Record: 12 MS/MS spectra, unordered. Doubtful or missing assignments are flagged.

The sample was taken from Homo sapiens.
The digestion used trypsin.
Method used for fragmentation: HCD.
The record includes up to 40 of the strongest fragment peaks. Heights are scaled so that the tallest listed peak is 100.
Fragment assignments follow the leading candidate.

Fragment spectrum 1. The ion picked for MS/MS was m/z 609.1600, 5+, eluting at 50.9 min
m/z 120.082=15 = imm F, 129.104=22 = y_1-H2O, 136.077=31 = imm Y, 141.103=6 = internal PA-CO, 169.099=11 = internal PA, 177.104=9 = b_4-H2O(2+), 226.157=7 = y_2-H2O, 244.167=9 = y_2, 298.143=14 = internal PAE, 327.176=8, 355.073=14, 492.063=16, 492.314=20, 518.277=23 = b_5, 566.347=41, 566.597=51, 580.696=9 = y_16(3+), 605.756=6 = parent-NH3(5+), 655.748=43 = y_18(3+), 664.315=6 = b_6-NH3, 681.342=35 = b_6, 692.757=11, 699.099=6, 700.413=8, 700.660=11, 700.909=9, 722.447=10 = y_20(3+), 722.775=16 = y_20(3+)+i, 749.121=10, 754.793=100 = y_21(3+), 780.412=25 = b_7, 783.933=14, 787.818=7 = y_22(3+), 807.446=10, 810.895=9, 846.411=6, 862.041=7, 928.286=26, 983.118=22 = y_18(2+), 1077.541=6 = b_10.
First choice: KAGNFYVPAEPKLAFVIRIRGINGVSPK
Assignment confidence: 0.90
Other candidates: none found

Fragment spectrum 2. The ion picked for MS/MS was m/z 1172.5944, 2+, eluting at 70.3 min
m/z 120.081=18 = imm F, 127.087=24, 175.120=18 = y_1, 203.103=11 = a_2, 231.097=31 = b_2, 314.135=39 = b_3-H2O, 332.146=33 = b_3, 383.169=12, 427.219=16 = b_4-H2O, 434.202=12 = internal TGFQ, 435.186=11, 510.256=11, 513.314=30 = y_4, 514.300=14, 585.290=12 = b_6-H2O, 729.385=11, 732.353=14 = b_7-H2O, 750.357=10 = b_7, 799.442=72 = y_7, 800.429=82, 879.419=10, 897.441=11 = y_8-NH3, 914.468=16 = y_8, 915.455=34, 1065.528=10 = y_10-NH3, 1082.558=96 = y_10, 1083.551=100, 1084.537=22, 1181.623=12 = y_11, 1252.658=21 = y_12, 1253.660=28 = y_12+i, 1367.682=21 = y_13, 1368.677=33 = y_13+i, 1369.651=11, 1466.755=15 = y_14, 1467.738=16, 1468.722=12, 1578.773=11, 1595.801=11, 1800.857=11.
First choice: TETITGFQVDAVPAN[Deamidated]GQTPIQR
Assignment confidence: 0.85
Other candidates: TETITGFQVDAVPANGQ[Deamidated]TPIQR [0.05]; TETITGFQVDAVPANGQTPIQ[Deamidated]R [0.05]

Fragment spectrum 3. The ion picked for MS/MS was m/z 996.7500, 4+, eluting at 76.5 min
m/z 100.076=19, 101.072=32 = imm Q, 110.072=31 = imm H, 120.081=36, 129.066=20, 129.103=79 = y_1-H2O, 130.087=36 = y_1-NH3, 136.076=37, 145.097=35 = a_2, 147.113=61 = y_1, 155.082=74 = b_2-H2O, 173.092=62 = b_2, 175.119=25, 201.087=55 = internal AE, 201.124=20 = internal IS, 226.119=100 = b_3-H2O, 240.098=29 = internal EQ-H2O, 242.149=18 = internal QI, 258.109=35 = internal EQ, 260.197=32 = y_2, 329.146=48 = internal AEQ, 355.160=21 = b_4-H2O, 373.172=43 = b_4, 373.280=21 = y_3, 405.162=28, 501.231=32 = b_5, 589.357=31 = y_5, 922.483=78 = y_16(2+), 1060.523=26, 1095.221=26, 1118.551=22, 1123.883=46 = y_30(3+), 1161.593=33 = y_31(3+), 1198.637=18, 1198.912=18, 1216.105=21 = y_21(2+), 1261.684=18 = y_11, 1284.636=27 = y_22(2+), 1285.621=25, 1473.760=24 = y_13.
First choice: ATAEQISSQTGNKVHAIQC[Carbamidomethyl]DVRDPDMVQNTVSELIK picked at isotope +1
Assignment confidence: 0.85
Other candidates: none found

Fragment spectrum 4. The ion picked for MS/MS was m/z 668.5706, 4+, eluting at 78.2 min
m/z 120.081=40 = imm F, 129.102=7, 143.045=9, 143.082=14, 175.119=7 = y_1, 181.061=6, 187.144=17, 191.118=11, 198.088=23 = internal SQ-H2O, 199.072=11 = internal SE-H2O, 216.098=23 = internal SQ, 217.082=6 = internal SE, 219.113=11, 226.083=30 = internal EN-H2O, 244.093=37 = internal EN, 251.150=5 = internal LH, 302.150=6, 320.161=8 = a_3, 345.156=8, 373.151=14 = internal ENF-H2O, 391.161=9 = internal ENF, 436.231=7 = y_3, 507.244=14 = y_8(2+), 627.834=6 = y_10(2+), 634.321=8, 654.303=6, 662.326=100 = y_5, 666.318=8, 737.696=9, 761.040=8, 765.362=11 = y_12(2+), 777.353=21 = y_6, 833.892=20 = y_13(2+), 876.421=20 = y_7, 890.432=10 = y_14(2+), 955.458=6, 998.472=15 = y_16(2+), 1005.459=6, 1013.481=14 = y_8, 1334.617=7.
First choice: [Acetyl]-GTFSQLSELHC[Carbamidomethyl]DKLHVDPENFR
Assignment confidence: 0.99
Other candidates: none found

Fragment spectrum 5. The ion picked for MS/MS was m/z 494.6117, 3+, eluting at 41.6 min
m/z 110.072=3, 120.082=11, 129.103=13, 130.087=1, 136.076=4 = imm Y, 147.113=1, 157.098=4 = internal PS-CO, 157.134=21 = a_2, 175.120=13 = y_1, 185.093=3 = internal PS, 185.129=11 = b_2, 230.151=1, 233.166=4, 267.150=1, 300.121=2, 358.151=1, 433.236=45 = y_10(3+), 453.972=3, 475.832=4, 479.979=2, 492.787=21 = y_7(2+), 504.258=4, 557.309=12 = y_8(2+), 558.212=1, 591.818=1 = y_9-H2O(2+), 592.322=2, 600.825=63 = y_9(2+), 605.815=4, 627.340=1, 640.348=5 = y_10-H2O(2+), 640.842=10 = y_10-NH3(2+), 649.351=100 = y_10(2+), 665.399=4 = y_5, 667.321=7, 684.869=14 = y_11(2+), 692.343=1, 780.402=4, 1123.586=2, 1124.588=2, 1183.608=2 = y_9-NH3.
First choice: LAPSEYRYTLLR
Assignment confidence: 0.99
Other candidates: none found

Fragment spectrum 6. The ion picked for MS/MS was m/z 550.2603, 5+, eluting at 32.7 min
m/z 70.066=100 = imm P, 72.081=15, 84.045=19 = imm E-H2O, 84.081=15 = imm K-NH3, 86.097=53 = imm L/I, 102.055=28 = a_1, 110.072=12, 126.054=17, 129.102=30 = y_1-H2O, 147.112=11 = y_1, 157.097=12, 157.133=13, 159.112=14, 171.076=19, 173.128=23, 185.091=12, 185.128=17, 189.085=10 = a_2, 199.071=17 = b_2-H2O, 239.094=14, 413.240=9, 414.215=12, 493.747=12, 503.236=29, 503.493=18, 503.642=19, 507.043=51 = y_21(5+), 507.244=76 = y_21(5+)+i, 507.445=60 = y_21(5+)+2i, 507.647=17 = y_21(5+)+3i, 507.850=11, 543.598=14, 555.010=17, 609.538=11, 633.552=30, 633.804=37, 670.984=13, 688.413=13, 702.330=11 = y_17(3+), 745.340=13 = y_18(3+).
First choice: ESPSLEDEETKKEEETPKQEEQK
Assignment confidence: 0.60
Other candidates: none found

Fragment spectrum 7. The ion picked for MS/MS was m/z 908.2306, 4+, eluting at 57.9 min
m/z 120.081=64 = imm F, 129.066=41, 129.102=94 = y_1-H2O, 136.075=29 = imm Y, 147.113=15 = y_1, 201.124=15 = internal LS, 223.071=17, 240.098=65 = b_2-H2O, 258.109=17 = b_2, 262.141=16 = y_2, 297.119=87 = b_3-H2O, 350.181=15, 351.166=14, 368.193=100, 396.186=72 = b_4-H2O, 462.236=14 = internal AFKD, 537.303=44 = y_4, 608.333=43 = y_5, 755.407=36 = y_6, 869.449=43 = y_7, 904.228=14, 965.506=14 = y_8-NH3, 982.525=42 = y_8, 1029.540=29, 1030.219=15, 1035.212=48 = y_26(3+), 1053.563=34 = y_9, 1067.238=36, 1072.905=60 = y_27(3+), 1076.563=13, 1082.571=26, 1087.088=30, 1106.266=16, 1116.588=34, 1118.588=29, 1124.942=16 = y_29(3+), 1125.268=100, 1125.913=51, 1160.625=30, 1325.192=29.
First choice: EQGVLSFWRGNLANVIRYFPTQALNFAFKDK
Assignment confidence: 0.90
Other candidates: none found

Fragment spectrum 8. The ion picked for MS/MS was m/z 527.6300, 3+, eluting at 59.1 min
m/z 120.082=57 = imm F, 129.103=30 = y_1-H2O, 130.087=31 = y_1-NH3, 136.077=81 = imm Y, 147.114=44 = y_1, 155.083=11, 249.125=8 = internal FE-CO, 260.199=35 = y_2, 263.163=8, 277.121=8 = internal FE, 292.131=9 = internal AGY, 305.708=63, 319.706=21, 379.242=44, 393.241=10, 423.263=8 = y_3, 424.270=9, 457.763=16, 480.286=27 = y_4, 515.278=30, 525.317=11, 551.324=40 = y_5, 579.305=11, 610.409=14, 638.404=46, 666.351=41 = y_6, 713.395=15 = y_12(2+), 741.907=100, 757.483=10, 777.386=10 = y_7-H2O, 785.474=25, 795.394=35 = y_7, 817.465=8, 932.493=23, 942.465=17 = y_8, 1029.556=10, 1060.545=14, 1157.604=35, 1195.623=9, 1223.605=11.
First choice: [Acetyl]-LLRTLFEDAGYLK
Assignment confidence: 0.99
Other candidates: none found

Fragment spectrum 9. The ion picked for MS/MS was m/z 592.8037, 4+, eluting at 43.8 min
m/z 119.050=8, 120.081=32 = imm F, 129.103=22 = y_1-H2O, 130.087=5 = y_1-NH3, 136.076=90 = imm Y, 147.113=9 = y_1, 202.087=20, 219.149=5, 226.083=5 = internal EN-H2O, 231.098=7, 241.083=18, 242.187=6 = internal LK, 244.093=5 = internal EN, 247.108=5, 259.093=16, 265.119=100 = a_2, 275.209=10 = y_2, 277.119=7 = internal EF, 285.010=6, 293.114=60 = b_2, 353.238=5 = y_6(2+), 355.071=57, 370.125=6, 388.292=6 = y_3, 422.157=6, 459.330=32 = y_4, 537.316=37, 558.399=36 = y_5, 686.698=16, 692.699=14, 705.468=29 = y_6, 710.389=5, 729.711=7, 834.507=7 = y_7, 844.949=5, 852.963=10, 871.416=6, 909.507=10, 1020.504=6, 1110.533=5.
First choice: YEDEINKRTAAENEFVALKK
Assignment confidence: 0.90
Other candidates: none found

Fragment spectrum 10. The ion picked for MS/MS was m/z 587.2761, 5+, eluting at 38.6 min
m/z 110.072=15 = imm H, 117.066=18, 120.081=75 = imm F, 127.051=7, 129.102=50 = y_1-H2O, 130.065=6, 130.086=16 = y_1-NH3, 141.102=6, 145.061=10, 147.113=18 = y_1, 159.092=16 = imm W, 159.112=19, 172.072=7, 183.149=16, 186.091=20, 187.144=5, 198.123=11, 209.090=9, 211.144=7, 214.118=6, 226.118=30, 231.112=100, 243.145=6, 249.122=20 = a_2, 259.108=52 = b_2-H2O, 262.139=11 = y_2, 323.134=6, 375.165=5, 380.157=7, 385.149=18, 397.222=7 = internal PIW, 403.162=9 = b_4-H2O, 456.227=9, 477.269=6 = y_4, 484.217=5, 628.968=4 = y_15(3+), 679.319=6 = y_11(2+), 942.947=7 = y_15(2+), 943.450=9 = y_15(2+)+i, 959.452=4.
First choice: EFGSVNGDNKPIWMHAEEREESKDK
Assignment confidence: 0.60
Other candidates: none found

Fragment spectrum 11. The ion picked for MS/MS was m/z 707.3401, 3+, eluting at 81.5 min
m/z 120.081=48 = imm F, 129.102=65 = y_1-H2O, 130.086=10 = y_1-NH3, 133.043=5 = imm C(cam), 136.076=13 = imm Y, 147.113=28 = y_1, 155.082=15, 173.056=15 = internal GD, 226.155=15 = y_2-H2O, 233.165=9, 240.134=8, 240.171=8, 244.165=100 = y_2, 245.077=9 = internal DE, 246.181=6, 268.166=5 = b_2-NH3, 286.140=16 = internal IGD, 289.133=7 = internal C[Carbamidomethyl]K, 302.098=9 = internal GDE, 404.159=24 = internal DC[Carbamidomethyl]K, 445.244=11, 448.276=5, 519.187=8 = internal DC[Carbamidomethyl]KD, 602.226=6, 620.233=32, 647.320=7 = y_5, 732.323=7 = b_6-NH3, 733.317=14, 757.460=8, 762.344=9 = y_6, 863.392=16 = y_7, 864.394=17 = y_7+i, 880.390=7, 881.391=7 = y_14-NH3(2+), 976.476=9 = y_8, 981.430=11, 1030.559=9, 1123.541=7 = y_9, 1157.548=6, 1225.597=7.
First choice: [Carbamyl]-KIGDEYFTFITDC[Carbamidomethyl]KDPK
Assignment confidence: 0.90
Other candidates: none found

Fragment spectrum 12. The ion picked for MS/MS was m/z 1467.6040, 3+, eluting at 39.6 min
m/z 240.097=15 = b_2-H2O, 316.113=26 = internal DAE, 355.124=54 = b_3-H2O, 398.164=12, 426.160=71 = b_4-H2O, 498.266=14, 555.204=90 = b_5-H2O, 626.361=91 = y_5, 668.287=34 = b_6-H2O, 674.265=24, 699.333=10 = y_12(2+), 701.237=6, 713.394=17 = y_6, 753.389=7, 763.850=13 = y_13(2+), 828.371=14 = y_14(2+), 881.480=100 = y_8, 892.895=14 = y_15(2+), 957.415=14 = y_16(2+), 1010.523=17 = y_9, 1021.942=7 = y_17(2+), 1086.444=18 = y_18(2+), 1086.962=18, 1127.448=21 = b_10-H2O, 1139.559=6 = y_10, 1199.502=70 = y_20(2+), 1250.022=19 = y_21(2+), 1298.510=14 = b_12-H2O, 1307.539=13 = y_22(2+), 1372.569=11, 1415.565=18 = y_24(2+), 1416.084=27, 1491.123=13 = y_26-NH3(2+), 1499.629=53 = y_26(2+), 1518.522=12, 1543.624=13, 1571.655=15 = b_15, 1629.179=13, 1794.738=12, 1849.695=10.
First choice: Q[Deamidated]QDAEIEDNTNGSPASEDTPEEEEEEEEEEEPASPPERK
Assignment confidence: 0.80
Other candidates: QQDAEIEDNTN[Deamidated]GSPASEDTPEEEEEEEEEEEPASPPERK [0.05]